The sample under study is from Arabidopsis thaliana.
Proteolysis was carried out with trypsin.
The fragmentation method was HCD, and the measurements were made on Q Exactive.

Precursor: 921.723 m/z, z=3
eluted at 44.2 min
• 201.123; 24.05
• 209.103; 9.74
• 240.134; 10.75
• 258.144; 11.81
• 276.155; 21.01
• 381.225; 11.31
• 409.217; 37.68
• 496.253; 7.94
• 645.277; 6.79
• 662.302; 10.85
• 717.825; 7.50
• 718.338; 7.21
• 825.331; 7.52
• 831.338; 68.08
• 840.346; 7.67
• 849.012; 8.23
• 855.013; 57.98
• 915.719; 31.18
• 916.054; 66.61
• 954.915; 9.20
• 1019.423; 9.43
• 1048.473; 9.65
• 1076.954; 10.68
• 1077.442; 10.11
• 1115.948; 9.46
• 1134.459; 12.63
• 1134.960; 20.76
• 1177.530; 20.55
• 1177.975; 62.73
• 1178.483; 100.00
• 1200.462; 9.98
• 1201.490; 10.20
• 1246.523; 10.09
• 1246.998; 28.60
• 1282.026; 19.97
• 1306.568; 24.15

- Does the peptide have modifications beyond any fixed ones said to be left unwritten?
  No modification to report.

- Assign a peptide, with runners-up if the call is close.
  SLAHSDDESEEEKEEEEKQEEEK
Reliability: 99%

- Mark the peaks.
  201.12 b2 | 209.10 internal AH | 258.14 y2-18 | 276.16 y2 | 381.23 a4 | 409.22 b4 | 496.25 b5 | 645.28 y5-17 | 662.30 y5 | 717.83 y11^2 | 831.34 y20^3 | 855.01 y21^3 | 915.72 p-18^3 | 916.05 p-17^3 | 954.92 y15^2 | 1019.42 y16^2 | 1048.47 y8 | 1076.95 y17^2 | 1134.46 y18^2 | 1134.96 y18^2 M+1 | 1177.53 y9 | 1177.98 y19^2 | 1178.48 y19^2 M+1 | 1200.46 b11 | 1246.52 y20^2 | 1282.03 y21^2 | 1306.57 y10